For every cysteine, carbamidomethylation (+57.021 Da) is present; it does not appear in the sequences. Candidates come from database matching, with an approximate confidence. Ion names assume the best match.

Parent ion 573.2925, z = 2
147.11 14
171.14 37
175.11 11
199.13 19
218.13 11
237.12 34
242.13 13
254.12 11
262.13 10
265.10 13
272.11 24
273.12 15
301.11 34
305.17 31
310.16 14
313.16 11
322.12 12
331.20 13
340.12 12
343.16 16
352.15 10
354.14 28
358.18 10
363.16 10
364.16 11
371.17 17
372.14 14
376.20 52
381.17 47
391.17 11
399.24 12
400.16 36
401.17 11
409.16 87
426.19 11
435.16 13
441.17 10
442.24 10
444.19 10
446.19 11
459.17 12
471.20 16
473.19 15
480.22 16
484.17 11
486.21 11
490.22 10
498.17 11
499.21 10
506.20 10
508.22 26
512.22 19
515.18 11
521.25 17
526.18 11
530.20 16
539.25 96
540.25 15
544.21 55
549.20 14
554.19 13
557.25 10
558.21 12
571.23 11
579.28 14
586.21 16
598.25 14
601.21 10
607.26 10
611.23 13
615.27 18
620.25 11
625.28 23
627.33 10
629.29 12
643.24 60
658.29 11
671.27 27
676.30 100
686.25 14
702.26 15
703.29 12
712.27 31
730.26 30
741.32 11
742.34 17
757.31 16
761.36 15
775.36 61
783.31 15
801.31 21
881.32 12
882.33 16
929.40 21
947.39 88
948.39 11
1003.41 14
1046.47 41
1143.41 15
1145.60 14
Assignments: 147.11: y1 | 218.13: y2 | 305.17: y3 | 376.20: y4 | 539.25: y5 | 676.30: y6 | 775.36: y7 | 947.39: y9 | 1046.47: y10 | 199.13: b2 | 371.17: b4 | 607.26: b6 | 358.18: y4-H2O | 521.25: y5-H2O | 658.29: y6-H2O | 757.31: y7-H2O | 929.40: y9-H2O | 171.14: a2 | 343.16: a4 | 540.25: y5 M+1 | 948.39: y9 M+1
Proposed peptides:
1. VVGDVHYASAK | 99%
Chemical formula: C51H80N14O16
Calculated monoisotopic mass: 1144.5877 Da
Matched intensity: 34%
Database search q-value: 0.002
Measured neutral mass: 1144.570 Da

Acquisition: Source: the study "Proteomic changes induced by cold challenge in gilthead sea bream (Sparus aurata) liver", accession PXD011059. The sample comes from Sparus aurata. Sample conditions: material: liver (pool of three fish); time: t0 (start, 18 °C); medium: experimental feed formulation; setting: recirculating aquaculture system tanks; extract: urea/thiourea/CHAPS protein extract, filter-aided tryptic digest. Digestion of the proteins employed trypsin. Which instrument? Q-Tof Ultima. Fragment m/z values are accurate only to about 0.5.